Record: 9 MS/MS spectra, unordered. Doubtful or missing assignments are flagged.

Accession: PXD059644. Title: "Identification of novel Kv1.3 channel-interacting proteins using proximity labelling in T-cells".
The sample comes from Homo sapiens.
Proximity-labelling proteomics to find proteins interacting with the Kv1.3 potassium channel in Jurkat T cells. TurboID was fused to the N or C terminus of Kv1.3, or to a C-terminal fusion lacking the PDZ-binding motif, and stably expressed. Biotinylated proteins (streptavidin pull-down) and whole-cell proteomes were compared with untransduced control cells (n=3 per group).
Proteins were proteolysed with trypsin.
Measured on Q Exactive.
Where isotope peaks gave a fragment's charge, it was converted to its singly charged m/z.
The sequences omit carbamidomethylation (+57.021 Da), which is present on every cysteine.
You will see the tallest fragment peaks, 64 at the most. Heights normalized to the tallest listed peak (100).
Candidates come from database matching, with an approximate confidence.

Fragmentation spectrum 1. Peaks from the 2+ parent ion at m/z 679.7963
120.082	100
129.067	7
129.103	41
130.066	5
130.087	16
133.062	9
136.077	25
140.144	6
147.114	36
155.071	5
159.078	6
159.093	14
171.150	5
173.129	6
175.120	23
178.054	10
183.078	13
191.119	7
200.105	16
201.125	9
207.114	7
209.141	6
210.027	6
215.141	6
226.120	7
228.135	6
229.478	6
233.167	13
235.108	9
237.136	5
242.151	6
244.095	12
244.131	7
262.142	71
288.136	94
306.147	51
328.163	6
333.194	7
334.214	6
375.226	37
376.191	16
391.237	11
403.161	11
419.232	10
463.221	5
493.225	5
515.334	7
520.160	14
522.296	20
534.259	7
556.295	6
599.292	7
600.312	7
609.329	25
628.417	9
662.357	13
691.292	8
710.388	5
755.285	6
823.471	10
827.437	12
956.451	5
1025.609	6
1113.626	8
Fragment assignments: 147.114 is y1 +K, 333.194 is y2 +W, 493.225 is y3 +C, 755.285 is y5 +DM[Oxidation], 200.105 is b2 +AQ, 328.163 is b3 +Q, 129.103 is y1-H2O, 130.087 is y1-NH3, 691.292 is y5-CH4SO, 183.078 is b2-NH3, 136.077 is Y immonium, 159.093 is W immonium
Interpretation: AQQYLDM[Oxidation]CWK (high)
Formula: C59H87N15O18S2
Bond coverage: 6 of 9
Residues whose order the peaks leave open: A1-Q2, Y4-L5, D6-M7

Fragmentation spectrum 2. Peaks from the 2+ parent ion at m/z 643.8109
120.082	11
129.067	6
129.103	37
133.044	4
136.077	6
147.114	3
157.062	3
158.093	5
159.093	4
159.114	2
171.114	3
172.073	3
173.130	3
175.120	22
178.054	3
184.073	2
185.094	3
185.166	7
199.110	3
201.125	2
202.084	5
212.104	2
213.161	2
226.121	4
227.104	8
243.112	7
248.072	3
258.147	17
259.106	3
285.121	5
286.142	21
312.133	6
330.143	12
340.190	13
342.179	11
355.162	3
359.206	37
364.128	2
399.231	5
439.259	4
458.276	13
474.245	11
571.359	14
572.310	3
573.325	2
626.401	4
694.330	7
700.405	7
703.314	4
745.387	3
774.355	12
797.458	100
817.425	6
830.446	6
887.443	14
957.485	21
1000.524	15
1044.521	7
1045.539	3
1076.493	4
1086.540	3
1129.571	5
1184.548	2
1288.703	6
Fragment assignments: 175.120 is y1 +R, 359.206 is y3 +PS, 458.276 is y4 +V, 571.359 is y5 +L, 700.405 is y6 +E, 797.458 is y7 +P, 399.231 is y7++, 957.485 is y8 +C, 1044.521 is y9 +S, 129.067 is b2 +AG, 243.112 is b3 +N, 330.143 is b4 +S, 158.093 is y1-NH3, 342.179 is y3-NH3, 312.133 is b4-H2O, 172.073 is int(GN), 184.073 is int(NS-H2O), 185.094 is int(PS), 185.166 is int(LV-CO), 199.110 is int(PE-CO), 202.084 is int(NS), 213.161 is int(LV), 227.104 is int(PE), 248.072 is int(SC), 259.106 is int(GNS), 340.190 is int(PEL), 439.259 is int(PELV), 133.044 is C(cam) immonium
Interpretation: AGNSCPELVPSR (very high)
Formula: C52H87N17O19S
Bond coverage: 9 of 11
Residues whose order the peaks leave open: A1-G2, P10-S11

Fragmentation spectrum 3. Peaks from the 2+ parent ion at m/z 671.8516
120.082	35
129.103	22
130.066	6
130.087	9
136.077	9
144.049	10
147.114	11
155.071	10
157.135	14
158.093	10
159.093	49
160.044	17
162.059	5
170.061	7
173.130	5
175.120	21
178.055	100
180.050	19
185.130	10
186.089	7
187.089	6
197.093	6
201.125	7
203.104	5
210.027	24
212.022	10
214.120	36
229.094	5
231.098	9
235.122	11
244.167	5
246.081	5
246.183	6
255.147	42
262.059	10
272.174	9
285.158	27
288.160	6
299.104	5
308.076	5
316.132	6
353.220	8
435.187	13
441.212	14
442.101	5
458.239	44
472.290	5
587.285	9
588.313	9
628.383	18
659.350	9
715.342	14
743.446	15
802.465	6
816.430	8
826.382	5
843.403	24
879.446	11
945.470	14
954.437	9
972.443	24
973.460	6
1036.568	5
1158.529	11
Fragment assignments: 147.114 is y1 +K, 246.183 is y2 +V, 588.313 is y5 +NNN, 816.430 is y7 +EV, 945.470 is y8 +E, 214.120 is b2 +VN, 285.158 is b3 +A, 129.103 is y1-H2O, 130.087 is y1-NH3, 197.093 is b2-NH3
Interpretation: VNAIEEVNNNVK (high)
Formula: C56H95N17O21
Bond coverage: 7 of 11
Residues whose order the peaks leave open: V1-N2, E6-V7

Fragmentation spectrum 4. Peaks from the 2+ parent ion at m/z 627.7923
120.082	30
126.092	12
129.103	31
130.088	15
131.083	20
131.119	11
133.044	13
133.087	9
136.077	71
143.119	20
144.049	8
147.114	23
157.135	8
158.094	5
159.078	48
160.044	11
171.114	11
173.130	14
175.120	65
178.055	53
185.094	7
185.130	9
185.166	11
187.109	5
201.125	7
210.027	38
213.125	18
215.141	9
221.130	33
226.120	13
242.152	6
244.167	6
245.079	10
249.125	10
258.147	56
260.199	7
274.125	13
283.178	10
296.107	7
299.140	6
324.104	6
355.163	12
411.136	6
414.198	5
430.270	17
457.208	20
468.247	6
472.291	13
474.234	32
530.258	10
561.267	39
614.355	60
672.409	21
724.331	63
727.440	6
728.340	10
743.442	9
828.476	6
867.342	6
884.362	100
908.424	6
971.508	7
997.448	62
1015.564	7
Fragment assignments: 175.120 is y1 +R, 474.234 is y4 +PSD, 561.267 is y5 +S, 724.331 is y6 +Y, 884.362 is y7 +C, 997.448 is y8 +L, 159.078 is b2 +SA, 258.147 is b3 +V, 158.094 is y1-NH3, 457.208 is y4-NH3, 867.342 is y7-NH3, 131.083 is a2, 143.119 is int(AV-CO), 171.114 is int(AV), 185.094 is int(SP), 274.125 is int(LC), 296.107 is int(CY-CO), 324.104 is int(CY), 411.136 is int(CYS), 133.044 is C(cam) immonium, 136.077 is Y immonium
Interpretation: SAVLCYSPSDR (very high)
Formula: C52H83N15O19S
Bond coverage: 7 of 10
Residues whose order the peaks leave open: S1-A2, P8-D10

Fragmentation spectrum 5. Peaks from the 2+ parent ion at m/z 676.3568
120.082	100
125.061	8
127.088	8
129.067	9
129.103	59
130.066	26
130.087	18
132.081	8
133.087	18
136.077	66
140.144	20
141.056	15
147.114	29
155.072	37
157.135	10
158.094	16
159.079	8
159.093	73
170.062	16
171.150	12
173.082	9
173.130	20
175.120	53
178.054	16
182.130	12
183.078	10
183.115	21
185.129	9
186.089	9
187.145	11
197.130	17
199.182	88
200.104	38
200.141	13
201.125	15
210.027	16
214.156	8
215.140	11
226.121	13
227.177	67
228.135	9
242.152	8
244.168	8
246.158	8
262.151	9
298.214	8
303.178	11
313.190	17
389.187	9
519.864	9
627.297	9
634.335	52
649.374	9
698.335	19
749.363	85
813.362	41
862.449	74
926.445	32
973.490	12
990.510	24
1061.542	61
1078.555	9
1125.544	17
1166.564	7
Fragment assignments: 175.120 is y1 +R, 246.158 is y2 +A, 627.297 is y5 +SM[Oxidation]F, 698.335 is y6 +A, 813.362 is y7 +D, 926.445 is y8 +I, 1125.544 is y10 +AQ, 227.177 is b2 +LL, 298.214 is b3 +A, 158.094 is y1-NH3, 634.335 is y6-CH4SO, 749.363 is y7-CH4SO, 862.449 is y8-CH4SO, 990.510 is y9-CH4SO, 1061.542 is y10-CH4SO, 199.182 is a2, 313.190 is int(LAQ), 120.082 is F immonium
Interpretation: LLAQIDASM[Oxidation]FAR (very high)
Formula: C59H98N16O18S
Bond coverage: 8 of 11
Residues whose order the peaks leave open: S8-F10

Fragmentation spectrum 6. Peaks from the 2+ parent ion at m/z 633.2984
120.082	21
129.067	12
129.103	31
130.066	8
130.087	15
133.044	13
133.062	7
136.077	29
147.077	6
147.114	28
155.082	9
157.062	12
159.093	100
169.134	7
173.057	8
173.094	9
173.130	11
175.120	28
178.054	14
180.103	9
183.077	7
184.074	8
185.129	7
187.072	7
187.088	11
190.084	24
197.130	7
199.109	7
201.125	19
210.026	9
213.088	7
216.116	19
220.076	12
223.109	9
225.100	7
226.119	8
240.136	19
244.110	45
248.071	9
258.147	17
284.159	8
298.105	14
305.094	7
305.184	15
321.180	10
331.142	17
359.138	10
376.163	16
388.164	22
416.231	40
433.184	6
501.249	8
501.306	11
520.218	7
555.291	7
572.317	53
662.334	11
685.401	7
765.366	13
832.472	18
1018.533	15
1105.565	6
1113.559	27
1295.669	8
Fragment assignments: 175.120 is y1 +R, 572.317 is y5, 685.401 is y6 +L, 832.472 is y7 +F, 1018.533 is y9 +GE, 1105.565 is y10 +S, 248.071 is b2 +CS, 305.094 is b3 +G, 555.291 is y5-NH3, 133.044 is a1, 220.076 is a2, 120.082 is F immonium
Interpretation: CSGEFLPQTAR (very high)
Formula: C53H84N16O18S
Bond coverage: 7 of 10
Residues whose order the peaks leave open: P7-A10

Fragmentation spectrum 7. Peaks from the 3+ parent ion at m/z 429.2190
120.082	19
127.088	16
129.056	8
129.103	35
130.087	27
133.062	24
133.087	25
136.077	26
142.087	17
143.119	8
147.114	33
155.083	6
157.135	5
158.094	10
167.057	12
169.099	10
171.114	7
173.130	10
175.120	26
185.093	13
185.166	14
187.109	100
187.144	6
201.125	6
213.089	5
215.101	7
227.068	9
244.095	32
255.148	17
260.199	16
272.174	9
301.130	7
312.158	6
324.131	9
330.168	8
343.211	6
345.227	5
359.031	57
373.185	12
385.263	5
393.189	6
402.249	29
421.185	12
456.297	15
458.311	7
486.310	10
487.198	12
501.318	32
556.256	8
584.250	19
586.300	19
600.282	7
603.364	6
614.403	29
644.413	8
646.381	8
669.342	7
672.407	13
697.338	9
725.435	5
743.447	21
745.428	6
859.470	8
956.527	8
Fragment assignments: 147.114 is y1 +K, 260.199 is y2 +L, 187.144 is y3++ +I, 859.470 is y7, 956.527 is y8 +P, 215.101 is b2 +DV, 129.103 is y1-H2O, 130.087 is y1-NH3, 187.109 is a2, 312.158 is int(VDP), 324.131 is int(GEH), 421.185 is int(PGEH), 487.198 is int(GEHY), 584.250 is int(PGEHY), 697.338 is int(PGEHYI), 136.077 is Y immonium
Interpretation: DVDPGEHYILK (very high)
Formula: C58H88N14O19
Bond coverage: 6 of 10
Residues whose order the peaks leave open: D1-V2, G5-Y8

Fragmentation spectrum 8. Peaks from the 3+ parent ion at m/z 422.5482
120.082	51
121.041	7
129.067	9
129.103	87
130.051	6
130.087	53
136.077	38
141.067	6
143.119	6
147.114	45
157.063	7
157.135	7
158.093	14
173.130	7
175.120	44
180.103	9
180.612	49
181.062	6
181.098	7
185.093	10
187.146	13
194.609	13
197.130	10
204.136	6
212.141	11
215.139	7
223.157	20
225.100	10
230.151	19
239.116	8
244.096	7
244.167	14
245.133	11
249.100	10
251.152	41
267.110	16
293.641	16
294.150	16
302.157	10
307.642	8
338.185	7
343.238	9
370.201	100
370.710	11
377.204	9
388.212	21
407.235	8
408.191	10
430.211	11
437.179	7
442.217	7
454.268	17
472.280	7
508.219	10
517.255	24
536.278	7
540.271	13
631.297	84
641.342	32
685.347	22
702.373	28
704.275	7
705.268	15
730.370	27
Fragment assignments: 147.114 is y1 +K, 294.150 is y2 +M[Oxidation], 407.235 is y3 +L, 536.278 is y4 +E, 251.152 is b2 +HL, 388.212 is b3 +H, 194.609 is b3++, 517.255 is b4 +E, 631.297 is b5 +N, 730.370 is b6 +V, 430.211 is b7++ +E, 129.103 is y1-H2O, 130.087 is y1-NH3, 230.151 is y2-CH4SO, 343.238 is y3-CH4SO, 472.280 is y4-CH4SO, 370.201 is b3-H2O, 307.642 is b5-NH3++, 223.157 is a2, 702.373 is a6
Interpretation: HLHENVELM[Oxidation]K (very high)
Formula: C54H88N16O17S
Bond coverage: 8 of 9
Residues whose order the peaks leave open: H1-L2

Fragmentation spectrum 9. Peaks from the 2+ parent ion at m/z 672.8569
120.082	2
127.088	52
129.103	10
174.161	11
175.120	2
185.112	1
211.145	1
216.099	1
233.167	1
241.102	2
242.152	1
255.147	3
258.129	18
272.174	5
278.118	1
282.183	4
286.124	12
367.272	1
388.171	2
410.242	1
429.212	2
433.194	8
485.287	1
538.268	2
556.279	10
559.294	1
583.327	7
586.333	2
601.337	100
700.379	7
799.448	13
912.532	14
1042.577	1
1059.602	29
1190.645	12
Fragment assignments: 175.120 is y1 +R, 559.294 is b5, 120.082 is F immonium
Interpretation: KGEFPGGLMGPVR (low)